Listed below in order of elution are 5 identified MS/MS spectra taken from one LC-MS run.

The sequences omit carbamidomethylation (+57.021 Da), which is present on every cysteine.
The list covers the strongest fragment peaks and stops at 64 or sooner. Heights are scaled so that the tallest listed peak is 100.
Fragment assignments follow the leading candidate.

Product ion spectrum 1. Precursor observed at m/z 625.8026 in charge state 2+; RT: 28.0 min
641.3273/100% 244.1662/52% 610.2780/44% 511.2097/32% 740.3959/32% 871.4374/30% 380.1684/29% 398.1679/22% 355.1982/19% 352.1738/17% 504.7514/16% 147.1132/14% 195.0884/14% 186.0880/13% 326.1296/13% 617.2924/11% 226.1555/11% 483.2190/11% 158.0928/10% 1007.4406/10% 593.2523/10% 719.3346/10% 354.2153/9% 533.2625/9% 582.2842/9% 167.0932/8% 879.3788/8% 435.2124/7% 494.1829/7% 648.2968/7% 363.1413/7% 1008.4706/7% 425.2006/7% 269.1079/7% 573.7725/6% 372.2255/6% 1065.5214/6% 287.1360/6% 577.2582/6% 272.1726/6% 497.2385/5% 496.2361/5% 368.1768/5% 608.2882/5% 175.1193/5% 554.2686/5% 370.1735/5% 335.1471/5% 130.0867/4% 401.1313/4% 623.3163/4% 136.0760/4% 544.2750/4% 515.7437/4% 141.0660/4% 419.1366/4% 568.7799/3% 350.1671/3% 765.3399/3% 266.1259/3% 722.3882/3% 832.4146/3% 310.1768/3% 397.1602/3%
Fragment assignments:
* 641.3273 = y6
* 244.1662 = y2
* 610.2780 = b6
* 511.2097 = b5
* 740.3959 = y7
* 871.4374 = y8
* 380.1684 = b4
* 398.1679 = internal-PGDQ
* 355.1982 = y3-NH3
* 352.1738 = a4
* 504.7514 = y9++
* 147.1132 = y1
* 195.0884 = internal-GH
* 186.0880 = b2
* 326.1296 = internal-GHM
* 617.2924 = p-NH3++
* 226.1555 = y2-H2O
* 158.0928 = a2
* 1007.4406 = b10
* 593.2523 = b6-NH3
* 354.2153 = y3-H2O
* 533.2625 = y10++
* 582.2842 = a6
* 167.0932 = internal-GH-CO
* 879.3788 = b9
* 494.1829 = b5-NH3
* 363.1413 = b4-NH3
* 425.2006 = internal-GHMV
* 269.1079 = internal-HM
* 372.2255 = y3
* 1065.5214 = y10
* 496.2361 = y9-NH3++
* 368.1768 = internal-HMV
* 130.0867 = y1-NH3
* 623.3163 = y6-H2O
* 544.2750 = y5
* 568.7799 = y11++
* 266.1259 = internal-AGH
* 722.3882 = y7-H2O
Matches:
- NAGHMVPGDQPK | almost certain, 99%
Modifications: none | Bond coverage: 10 of 11 | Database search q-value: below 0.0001

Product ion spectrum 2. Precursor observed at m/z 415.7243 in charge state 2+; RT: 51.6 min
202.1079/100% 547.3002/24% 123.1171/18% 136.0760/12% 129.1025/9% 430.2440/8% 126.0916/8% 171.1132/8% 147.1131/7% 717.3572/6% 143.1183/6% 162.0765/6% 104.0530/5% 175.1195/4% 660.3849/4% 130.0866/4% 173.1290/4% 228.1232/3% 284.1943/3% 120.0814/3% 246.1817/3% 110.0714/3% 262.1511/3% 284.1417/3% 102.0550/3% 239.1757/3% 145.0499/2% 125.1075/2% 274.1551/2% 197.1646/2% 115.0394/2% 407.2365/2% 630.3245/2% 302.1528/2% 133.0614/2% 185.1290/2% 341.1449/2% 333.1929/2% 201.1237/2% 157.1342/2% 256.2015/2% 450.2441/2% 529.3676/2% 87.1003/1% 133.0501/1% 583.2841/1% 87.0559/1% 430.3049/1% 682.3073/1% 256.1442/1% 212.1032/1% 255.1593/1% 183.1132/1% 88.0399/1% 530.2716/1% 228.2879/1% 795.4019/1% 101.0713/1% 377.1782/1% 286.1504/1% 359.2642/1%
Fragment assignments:
* 129.1025 = y1-H2O
* 430.2440 = y3
* 147.1131 = y1
* 717.3572 = y6
* 130.0866 = y1-NH3
* 173.1290 = a2
* 102.0550 = immonium E
* 630.3245 = y5
* 333.1929 = y2
* 201.1237 = b2
* 183.1132 = b2-H2O
Matches:
- LSAEPWK | highly likely, 90%
Modifications: none | Bond coverage: 5 of 6 | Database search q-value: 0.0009

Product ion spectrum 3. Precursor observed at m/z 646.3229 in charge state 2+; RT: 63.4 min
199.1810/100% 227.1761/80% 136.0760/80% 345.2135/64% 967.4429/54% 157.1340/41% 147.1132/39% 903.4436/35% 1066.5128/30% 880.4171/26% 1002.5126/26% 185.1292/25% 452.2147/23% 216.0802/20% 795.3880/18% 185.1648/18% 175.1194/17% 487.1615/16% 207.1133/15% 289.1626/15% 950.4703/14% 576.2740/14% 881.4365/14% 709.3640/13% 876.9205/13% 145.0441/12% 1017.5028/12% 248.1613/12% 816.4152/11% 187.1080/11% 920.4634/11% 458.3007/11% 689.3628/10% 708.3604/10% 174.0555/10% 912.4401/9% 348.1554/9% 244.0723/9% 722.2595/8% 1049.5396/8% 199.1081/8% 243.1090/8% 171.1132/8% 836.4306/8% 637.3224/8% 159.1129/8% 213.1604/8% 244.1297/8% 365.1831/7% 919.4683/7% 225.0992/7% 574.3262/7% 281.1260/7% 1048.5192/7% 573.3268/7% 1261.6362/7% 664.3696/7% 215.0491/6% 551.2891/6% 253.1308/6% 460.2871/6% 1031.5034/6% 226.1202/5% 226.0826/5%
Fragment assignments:
* 175.1194 = y1
* 289.1626 = y3
* 950.4703 = y9
* 576.2740 = y6
* 689.3628 = y7
* 1049.5396 = y10
* 243.1090 = b2
* 836.4306 = y8
* 637.3224 = p-H2O++
* 225.0992 = b2-H2O
* 226.0826 = b2-NH3
Matches:
- QNVNFLTADGGR | highly likely, 90%
Modifications: none | Bond coverage: 7 of 11 | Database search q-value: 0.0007

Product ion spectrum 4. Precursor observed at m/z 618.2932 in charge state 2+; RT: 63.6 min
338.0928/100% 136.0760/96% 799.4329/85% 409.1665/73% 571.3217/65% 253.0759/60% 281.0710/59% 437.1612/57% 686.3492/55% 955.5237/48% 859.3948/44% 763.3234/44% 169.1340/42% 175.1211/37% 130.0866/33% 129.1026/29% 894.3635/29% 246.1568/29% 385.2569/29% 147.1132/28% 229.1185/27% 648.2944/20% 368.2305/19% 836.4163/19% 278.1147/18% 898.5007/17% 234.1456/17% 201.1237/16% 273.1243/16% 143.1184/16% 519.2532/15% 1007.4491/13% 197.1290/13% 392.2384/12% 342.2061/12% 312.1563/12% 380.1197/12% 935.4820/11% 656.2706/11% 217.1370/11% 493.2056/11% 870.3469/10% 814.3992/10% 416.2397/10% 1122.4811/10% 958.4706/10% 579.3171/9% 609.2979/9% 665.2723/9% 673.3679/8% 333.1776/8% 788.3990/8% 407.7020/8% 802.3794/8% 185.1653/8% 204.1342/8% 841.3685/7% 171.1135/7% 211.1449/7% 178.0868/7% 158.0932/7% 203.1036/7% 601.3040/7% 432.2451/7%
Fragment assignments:
* 136.0760 = immonium Y
* 859.3948 = y7
* 175.1211 = y1
* 278.1147 = b3
* 958.4706 = y8
* 609.2979 = p-H2O++
* 802.3794 = y6
* 158.0932 = y1-NH3
Matches:
- GGYVGTSYFER | highly likely, 90%
Modifications: none | Bond coverage: 4 of 10 | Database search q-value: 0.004

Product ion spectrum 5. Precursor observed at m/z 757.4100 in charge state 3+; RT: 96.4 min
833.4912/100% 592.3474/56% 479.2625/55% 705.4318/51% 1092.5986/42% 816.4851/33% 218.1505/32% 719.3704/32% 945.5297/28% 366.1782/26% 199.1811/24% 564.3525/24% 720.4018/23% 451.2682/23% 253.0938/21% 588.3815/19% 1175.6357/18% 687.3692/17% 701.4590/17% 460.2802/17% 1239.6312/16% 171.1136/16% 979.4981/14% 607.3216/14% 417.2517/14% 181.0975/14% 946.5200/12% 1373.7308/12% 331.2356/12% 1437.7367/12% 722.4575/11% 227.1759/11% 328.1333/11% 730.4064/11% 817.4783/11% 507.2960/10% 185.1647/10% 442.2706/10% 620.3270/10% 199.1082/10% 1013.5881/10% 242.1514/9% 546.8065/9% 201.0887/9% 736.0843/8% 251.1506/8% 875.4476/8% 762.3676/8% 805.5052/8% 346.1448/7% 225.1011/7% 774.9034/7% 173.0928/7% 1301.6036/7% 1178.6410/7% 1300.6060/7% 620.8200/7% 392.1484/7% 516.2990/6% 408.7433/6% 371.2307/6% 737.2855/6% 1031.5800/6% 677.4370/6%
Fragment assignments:
* 833.4912 = b7
* 592.3474 = b5
* 479.2625 = b4
* 705.4318 = b6
* 1092.5986 = y9
* 816.4851 = y7
* 218.1505 = y2
* 719.3704 = y12++
* 945.5297 = y8
* 366.1782 = internal-LDH
* 199.1811 = a2
* 564.3525 = a5
* 451.2682 = a4
* 253.0938 = internal-DH
* 1175.6357 = y10-CH4SO
* 687.3692 = y12-CH4SO++
* 701.4590 = y6
* 460.2802 = y4
* 1239.6312 = y10
* 171.1136 = internal-PT-CO
* 417.2517 = b7++
* 181.0975 = internal-PT-H2O
* 1373.7308 = y12-CH4SO
* 331.2356 = y3
* 1437.7367 = y12
* 227.1759 = b2
* 328.1333 = internal-PTM[Oxidation]-H2O
* 507.2960 = b9-H2O++
* 442.2706 = y4-H2O
* 620.3270 = y10++
* 199.1082 = internal-PT
* 1013.5881 = b9-H2O
* 242.1514 = internal-LQ
* 546.8065 = y9++
* 251.1506 = internal-HI
* 346.1448 = internal-PTM[Oxidation]
* 225.1011 = internal-DH-CO
* 392.1484 = internal-FED
* 516.2990 = b9++
* 408.7433 = y7++
* 371.2307 = internal-IKE
* 737.2855 = internal-PTM[Oxidation]FED
* 677.4370 = a6
Matches:
- LLDHILQPTM[Oxidation]FEDIKEIAK | almost certain, 99%
Modifications: oxidation on M10 | Bond coverage: 13 of 18 | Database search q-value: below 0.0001

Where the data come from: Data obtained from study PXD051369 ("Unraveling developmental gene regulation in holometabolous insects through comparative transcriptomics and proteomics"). Species: Bombyx mori. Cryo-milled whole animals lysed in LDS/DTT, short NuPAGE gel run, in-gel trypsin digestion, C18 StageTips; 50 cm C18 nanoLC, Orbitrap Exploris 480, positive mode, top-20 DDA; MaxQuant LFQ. The proteins had been digested by trypsin. Spectra were recorded on Orbitrap Exploris 480 using HCD fragmentation.